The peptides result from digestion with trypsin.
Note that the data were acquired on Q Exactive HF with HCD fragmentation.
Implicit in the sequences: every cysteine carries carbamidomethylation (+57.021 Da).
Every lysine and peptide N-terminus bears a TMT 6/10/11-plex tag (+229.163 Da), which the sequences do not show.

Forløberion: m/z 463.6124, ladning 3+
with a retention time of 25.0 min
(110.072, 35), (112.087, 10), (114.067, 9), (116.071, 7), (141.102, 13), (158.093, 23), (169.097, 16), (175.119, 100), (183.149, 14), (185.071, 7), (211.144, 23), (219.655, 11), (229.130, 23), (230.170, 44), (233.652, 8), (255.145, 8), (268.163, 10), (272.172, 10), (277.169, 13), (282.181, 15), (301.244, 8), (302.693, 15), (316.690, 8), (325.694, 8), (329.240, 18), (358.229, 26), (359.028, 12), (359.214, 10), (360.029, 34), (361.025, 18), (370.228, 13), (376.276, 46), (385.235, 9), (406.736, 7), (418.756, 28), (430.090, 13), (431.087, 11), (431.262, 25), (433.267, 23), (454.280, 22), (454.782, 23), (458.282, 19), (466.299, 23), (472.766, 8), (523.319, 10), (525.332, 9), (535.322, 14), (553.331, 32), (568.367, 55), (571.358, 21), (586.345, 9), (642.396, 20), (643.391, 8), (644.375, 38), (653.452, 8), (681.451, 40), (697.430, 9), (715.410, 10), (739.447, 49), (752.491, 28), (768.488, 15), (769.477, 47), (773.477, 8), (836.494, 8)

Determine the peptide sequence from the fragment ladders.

Taking the precursor at m/z 463.6124 with its charge of 3+, we get a neutral mass of 1387.815 Da.

Reading from the C-terminal end, the y series starts at water plus a proton (19.018):
y1 175.119: +156.101 = R
y2 272.172: +97.053 = P
y(n) 571.358: +299.186 = an unread stretch
y(n) 642.396: +71.038 = A
y(n) 739.447: +97.051 = P
y(n) 836.494: +97.047 = P
MH+ - last y ion: 552.33 = an unread stretch

b series read N-terminus first; origin at a proton (1.007):
b1 329.240: +328.233 = V with the terminal +229.16
b2 466.299: +137.059 = H
b3 553.331: +87.032 = S

Sequence with mass gaps: VHSPPA[gap 299.186]PR.

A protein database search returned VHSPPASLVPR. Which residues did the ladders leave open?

299.186 Da is SLV, whose residues add up to 299.185.
Total: 1387.814 Da calculated, 1387.815 Da from the precursor.

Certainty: firm
Fragment assignments: 110.072 (imm(H)), 112.087 (imm(R-NH3)), 158.093 (y1-NH3+), 175.119 (y1+), 230.170 (whole tag), 233.652 (b2++), 255.145 (y2-NH3+), 268.163 (b3-H2O++), 272.172 (y2+), 277.169 (b3++), 301.244 (a1+), 316.690 (b4-H2O++), 325.694 (b4++), 329.240 (b1+), 370.228 (y7++), 418.756 (y8++), 466.299 (b2+), 525.332 (a3+), 535.322 (b3-H2O+), 553.331 (b3+), 571.358 (y5+), 642.396 (y6+), 739.447 (y7+), 836.494 (y8+)